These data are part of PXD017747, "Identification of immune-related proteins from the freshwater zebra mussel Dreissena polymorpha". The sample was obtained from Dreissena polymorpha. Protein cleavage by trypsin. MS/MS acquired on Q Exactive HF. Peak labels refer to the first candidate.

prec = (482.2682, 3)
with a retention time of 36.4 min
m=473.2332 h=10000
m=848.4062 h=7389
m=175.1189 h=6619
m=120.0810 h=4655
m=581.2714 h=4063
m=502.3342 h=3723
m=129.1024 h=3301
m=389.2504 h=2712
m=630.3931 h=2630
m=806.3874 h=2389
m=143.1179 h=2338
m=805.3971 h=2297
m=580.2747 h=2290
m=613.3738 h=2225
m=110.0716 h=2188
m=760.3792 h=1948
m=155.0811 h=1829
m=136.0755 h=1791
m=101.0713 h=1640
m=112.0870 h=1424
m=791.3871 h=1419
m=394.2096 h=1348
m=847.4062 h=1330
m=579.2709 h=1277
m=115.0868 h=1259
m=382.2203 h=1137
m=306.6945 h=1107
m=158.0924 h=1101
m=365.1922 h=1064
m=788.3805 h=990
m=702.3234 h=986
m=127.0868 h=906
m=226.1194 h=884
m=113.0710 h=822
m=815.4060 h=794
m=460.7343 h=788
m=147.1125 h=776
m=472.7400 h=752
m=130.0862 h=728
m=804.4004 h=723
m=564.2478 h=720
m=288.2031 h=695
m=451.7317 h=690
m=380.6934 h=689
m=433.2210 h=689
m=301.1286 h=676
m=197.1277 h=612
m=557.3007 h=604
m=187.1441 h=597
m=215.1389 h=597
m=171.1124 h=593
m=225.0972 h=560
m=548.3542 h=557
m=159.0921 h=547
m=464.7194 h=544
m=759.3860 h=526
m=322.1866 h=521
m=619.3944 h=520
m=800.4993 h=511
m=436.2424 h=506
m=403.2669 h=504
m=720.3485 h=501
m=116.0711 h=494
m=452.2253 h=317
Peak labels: y1 +R (175.1189), y2 +I (288.2031), y3 +T (389.2504), y4 +L (502.3342), y5 +Q (630.3931), y7 +GI (800.4993), b6 (702.3234), b7 +I (815.4060), y1-NH3 (158.0924), y5-H2O²⁺ (306.6945), immonium Q (101.0713), immonium H (110.0716), immonium R-NH3 (112.0870), immonium Y (136.0755)
Match: KYHSEGIQLTIR (near certain)
Chemical formula: C64H105N19O19
Calculated monoisotopic mass: 1443.7834 Da
Error: -0.4 ppm
Species: Dreissena polymorpha
Stretches of unproven order: K1-E5